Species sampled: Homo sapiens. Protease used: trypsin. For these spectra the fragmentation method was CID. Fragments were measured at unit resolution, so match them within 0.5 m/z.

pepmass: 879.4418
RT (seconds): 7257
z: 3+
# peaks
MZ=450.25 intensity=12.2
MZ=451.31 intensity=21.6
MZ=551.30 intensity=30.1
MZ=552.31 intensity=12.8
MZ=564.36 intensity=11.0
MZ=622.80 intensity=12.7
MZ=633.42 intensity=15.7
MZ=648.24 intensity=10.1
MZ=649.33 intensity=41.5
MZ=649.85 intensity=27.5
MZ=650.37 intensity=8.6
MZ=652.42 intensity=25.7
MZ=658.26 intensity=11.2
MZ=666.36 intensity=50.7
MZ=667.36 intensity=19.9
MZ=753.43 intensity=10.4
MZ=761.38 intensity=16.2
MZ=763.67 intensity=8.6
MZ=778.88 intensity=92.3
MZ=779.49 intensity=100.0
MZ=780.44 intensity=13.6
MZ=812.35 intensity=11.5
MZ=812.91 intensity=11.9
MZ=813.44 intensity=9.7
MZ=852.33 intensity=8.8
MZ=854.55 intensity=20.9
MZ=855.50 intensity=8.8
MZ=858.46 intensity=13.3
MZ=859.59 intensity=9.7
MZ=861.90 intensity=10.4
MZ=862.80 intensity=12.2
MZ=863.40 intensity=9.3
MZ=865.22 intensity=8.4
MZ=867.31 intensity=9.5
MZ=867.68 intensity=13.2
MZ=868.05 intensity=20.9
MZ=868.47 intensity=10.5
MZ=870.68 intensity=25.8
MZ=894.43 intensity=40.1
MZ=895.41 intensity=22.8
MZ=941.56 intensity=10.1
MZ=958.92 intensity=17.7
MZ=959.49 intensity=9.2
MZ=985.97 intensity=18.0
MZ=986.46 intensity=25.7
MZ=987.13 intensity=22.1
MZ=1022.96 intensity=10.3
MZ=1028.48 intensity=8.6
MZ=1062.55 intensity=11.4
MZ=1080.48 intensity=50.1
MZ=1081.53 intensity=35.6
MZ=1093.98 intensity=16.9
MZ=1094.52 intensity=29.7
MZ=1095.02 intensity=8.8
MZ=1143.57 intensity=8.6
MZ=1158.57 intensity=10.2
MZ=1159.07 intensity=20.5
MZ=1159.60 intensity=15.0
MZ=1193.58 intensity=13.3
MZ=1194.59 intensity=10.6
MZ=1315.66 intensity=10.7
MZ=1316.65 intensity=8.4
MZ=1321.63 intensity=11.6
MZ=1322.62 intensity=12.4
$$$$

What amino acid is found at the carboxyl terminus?
Arginine [R].

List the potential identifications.
(tmtpro)-YAITTSSDTAQLWDLDTFQR
ID confidence: confident, 99%

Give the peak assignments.
450.25 is y3; 551.30 is y4; 552.31 is y4 13C; 649.33 is b10-H2O²⁺ or y5-NH3; 652.42 is b3; 658.26 is b10²⁺; 666.36 is y5; 667.36 is y5 13C; 753.43 is b4; 761.38 is y6-H2O; 778.88 is b12²⁺; 779.49 is y6; 780.44 is y6 13C; 854.55 is b5; 855.50 is b5 13C; 894.43 is y7; 895.41 is y7 13C; 941.56 is b6; 985.97 is b15²⁺; 1062.55 is y8-H2O; 1080.48 is y8; 1081.53 is y8 13C; 1094.52 is b17²⁺; 1143.57 is b8; 1193.58 is y9; 1194.59 is y9 13C; 1315.66 is b10; 1316.65 is b10 13C; 1321.63 is y10